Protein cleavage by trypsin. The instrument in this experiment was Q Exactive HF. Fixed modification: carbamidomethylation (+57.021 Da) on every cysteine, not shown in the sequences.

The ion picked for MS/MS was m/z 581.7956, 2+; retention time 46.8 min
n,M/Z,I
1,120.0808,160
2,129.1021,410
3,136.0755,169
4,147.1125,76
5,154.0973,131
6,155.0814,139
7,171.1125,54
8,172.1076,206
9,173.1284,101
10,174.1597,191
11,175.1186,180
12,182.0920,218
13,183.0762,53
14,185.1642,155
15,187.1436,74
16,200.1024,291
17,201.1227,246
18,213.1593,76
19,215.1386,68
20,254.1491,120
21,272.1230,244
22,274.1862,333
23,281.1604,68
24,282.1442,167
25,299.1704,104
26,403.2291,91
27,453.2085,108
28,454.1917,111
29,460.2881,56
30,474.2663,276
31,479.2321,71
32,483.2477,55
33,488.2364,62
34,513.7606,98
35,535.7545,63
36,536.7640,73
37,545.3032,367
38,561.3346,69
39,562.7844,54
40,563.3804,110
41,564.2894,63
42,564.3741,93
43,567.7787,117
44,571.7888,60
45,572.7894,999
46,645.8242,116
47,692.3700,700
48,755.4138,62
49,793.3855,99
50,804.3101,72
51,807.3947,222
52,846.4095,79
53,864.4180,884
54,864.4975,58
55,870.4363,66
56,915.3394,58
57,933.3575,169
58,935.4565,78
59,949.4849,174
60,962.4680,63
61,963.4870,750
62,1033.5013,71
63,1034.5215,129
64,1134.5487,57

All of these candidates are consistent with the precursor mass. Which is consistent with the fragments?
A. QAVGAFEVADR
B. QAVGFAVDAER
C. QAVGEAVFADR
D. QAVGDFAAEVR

Answer D: QAVGDFAAEVR. Matching the b and y ions to the spectrum gives 7 for A, 7 for B, 7 for C and 12 for D.

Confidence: 99%
Fragment assignments: parent-H2O++ at 572.7894 | y8 at 864.4180 | y9 at 963.4870 | y6 at 692.3700 | y5 at 545.3032 | y2 at 274.1862 | b2 at 200.1024 | y4 at 474.2663 | internal VGD at 272.1230 | y7 at 807.3947 | b2-H2O at 182.0920 | a2 at 172.1076 | y1 at 175.1186 | b3-NH3 at 282.1442 | immonium F at 120.0808 | y10 at 1034.5215 | b5-NH3 at 454.1917 | b5-H2O at 453.2085 | b3 at 299.1704 | y3 at 403.2291 | y8-H2O at 846.4095 | b3-H2O at 281.1604 | internal AV at 171.1125 | b2-NH3 at 183.0762